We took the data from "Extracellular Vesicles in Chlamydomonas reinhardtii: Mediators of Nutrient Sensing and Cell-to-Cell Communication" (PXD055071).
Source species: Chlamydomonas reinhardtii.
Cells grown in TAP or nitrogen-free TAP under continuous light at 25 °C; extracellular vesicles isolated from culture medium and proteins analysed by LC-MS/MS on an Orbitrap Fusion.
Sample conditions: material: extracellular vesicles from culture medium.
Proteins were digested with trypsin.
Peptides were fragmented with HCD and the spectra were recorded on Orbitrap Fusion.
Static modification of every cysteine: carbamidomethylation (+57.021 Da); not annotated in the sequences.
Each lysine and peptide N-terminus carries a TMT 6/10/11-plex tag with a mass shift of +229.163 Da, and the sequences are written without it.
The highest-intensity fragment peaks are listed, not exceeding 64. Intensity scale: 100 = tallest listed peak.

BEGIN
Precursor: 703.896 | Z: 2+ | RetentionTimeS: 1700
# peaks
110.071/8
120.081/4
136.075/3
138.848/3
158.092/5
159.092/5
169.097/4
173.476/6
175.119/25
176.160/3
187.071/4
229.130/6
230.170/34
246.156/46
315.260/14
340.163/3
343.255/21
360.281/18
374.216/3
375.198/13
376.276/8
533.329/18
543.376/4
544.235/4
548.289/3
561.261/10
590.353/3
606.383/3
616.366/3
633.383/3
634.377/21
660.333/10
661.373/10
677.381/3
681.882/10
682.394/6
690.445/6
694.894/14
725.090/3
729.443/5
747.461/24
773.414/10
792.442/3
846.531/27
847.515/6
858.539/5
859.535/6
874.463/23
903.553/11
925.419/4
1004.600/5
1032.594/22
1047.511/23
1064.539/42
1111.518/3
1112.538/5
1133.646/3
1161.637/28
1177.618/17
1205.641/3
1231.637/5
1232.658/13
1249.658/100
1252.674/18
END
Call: LW[Trp->Kynurenin]TLVGEEAR
Posterior probability: 0.90
Modified residues: oxidation to kynurenine on W2
Chemical formula: C60[13C]4H104N15[15N]O19
Theoretical neutral mass: 1405.7768 Da
Intensity explained: 62%
Bonds covered: 9 of 9
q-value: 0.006
Species: Chlamydomonas reinhardtii
Order not shown by the fragments: none
Matched peaks:
246.156: y2
1064.539: y9
230.170: intact tag
1161.637: b8
846.531: b5
175.119: y1
747.461: b4
1047.511: y9-NH3
874.463: y8
1032.594: b7
634.377: b3
343.255: b1
533.329: b2
694.894: p-H2O 2+
315.260: a1
375.198: y3
903.553: b6
773.414: y7
561.261: y5
660.333: y6
229.130: y2-NH3
729.443: b4-H2O
158.092: y1-NH3
159.092: imm W
1004.600: a7
544.235: y5-NH3
187.071: internal GE
606.383: a3
1133.646: a8
616.366: b3-H2O